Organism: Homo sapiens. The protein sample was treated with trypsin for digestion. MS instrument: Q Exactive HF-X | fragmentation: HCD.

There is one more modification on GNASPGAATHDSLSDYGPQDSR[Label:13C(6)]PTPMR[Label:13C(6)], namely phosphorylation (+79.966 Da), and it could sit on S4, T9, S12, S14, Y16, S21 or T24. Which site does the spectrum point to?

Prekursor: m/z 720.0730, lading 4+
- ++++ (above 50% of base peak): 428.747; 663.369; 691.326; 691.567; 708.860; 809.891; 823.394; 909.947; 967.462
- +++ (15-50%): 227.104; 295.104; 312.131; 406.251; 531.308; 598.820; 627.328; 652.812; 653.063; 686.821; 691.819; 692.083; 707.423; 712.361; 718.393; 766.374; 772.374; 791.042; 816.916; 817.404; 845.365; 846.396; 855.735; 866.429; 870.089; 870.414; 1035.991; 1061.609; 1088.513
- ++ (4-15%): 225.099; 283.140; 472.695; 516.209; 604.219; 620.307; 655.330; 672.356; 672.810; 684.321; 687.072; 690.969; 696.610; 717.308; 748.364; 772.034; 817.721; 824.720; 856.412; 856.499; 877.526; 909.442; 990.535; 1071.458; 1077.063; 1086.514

S4 bears the modification, and the peptide is GNAS[Phospho]PGAATHDSLSDYGPQDSR[Label:13C(6)]PTPMR[Label:13C(6)]. Ion evidence (y22+++ at 791.042, y23+++ at 823.394 and y19++ at 1086.514) fits S4, not T9. y23+++ at 823.394, y16++ at 909.947 and y17++ at 967.462: consistent with S4, not with S12. When tested against y14++ at 809.891, y23+++ at 823.394 and y16++ at 909.947, the placement at S4 holds and the placement at S14 does not.

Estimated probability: 98%
Ions assigned:
708.86	y12++
823.39	y23+++
809.89	y14++
428.75	y7++
909.95	y16++
967.46	y17++
627.33	y11++
791.04	y22+++
766.37	y13++
866.43	y15++
1035.99	y18++
598.82	y10++
312.13	b4-H3PO4
772.37	y21+++ isotope
1086.51	y19++
748.36	y20+++
772.03	y21+++
283.14	internal GPQ
225.10	b3-H2O